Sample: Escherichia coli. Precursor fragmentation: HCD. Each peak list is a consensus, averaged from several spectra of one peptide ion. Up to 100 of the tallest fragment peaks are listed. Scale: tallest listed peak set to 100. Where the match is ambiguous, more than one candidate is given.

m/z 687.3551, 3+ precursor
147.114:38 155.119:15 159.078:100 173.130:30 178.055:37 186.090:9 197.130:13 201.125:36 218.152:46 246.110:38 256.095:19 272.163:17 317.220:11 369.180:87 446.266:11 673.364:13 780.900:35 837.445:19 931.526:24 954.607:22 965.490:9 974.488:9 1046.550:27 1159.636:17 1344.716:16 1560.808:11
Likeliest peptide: [+57.0215]-ISELSEGQIDTLRDEVAK [0.60]; or ISE[+57.0215]LSEGQIDTLRDEVAK [0.40]
From protein: Small ribosomal subunit protein uS13 (rpsM, P0A7S9) | Organism: Escherichia coli
Peak assignments (first sequence): y1+ +K 147.114, y2+ +A 218.152, y3+ +V 317.220, y4+ +E 446.266, y8+ 931.526, y9+ +D 1046.550, y10+ +I 1159.636, y12+ +GQ 1344.716, y14+ +SE 1560.808, y14++ 780.900, y15++ +L 837.445, y2-NH3+ 201.125, b3-H2O+ 369.180, internal GQ 186.090